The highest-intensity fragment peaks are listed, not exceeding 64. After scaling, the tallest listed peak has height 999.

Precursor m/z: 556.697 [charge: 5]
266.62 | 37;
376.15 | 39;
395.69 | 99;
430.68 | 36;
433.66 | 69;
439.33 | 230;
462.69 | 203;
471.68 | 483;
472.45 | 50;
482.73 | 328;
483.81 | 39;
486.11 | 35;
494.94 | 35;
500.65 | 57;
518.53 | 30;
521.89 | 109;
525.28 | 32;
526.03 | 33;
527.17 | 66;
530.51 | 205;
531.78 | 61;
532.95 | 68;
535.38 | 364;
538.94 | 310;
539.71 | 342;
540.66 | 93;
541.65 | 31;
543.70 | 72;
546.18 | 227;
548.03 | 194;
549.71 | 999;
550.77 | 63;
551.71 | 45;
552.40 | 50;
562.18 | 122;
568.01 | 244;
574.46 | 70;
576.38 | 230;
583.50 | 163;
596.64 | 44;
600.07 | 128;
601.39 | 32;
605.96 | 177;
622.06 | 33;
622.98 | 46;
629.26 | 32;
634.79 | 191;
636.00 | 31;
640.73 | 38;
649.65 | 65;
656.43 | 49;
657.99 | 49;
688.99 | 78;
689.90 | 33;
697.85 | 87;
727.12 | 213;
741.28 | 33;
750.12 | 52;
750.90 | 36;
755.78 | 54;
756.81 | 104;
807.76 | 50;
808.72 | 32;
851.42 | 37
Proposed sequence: (tmt)-EREEQIHFSNDSNSSGK(tmt)K(tmt), near certain
Chemical formula: C109[13C]12H194N31[15N]3O40
Calculated monoisotopic mass: 2778.4505 Da
Explained intensity: 24%
Bond coverage: 7 of 17
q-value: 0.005
Observed mass: 2778.449 Da
Order taken from the database: E1-H7, F8-S9, N10-D11, S12-N13, G16-K17
Ion assignments: {"y5++": 482.73, "b11+++": 538.94, "b7++": 576.38, "y4++": 439.33, "b9+++": 462.69, "b13+++": 605.96, "y7++ or y12-H2O+++": 583.50, "y3++": 395.69, "y9++": 697.85, "y1": 376.15}

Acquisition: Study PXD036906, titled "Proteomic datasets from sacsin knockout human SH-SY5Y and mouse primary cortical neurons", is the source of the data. Biological source: Mus musculus. enzyme=trypsin. The fragmentation method was CID. Fragments were measured at unit resolution, so match them within 0.5 m/z.